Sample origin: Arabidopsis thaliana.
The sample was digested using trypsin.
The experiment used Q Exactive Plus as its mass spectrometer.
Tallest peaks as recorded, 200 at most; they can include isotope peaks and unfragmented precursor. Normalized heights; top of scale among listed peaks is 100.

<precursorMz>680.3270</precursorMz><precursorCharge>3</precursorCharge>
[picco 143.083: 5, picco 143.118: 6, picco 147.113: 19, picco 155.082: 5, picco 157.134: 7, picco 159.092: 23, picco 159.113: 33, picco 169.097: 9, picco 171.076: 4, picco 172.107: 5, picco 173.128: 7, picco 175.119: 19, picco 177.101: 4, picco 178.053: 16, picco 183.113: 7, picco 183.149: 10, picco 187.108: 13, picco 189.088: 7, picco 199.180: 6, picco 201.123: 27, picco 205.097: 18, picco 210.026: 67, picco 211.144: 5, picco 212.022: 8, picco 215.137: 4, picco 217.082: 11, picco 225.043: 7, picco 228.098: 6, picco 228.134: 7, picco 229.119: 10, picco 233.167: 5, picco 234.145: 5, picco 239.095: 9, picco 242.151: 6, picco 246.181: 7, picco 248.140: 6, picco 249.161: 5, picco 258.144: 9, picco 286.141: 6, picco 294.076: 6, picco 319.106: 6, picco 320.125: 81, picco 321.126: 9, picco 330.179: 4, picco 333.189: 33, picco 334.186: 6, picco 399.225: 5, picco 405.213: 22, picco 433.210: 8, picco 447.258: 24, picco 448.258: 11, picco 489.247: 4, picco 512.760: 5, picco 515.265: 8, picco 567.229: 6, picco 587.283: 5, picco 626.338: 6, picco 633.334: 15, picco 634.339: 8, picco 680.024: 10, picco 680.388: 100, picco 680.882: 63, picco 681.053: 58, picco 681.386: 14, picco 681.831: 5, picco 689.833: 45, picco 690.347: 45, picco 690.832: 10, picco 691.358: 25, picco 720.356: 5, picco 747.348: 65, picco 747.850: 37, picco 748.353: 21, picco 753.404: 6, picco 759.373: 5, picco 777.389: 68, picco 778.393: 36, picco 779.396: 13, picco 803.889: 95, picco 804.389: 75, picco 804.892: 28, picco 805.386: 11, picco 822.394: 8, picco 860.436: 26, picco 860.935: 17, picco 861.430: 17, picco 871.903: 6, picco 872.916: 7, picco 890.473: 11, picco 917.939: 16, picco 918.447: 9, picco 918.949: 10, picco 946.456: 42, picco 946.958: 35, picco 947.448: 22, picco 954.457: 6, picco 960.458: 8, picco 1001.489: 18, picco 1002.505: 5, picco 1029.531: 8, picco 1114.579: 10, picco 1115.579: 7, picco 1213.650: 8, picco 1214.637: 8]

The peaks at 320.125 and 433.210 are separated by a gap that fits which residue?
That is a gap of 113.085, so it matches leucine or isoleucine (L/I) (residue mass 113.084).

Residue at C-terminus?
R = arginine.

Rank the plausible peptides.
FGDILDC[Carbamidomethyl]QIMLERDTGR
Confidence in the match: almost certain, 99%

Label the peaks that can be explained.
y1 = 175.119; a2 = 177.101; b2 = 205.097; int GDI = 286.141; b3 = 320.125; b3 isotope = 321.126; y3 = 333.189; int GDIL = 399.225; a4 = 405.213; b4 = 433.210; y8(2+) = 489.247; y11(2+) = 689.833; y12(2+) = 747.348; y12(2+) isotope = 747.850; y12(2+) 2nd isotope = 748.353; y13(2+) = 803.889; y13(2+) isotope = 804.389; y13(2+) 2nd isotope = 804.892; y13(2+) 3rd isotope = 805.386; y14(2+) = 860.436; y14(2+) isotope = 860.935; y14(2+) 2nd isotope = 861.430; y15(2+) = 917.939; y15(2+) isotope = 918.447; y15(2+) 2nd isotope = 918.949; y16(2+) = 946.456; y16(2+) isotope = 946.958; y8-NH3 = 960.458

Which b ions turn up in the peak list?
b2, b3 and b4.

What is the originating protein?
Glycine-rich RNA-binding protein RZ1C (RZ1C, Q8RWN5), residues 30 to 46 (not unique: other genes encoding it, 1).

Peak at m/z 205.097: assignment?
Ion: b2. m/z: 205.097. Corresponds to the first 2 residues (FG), charge 1+.

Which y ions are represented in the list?
y1, y3, y8, y11, y12, y13, y14, y15 and y16.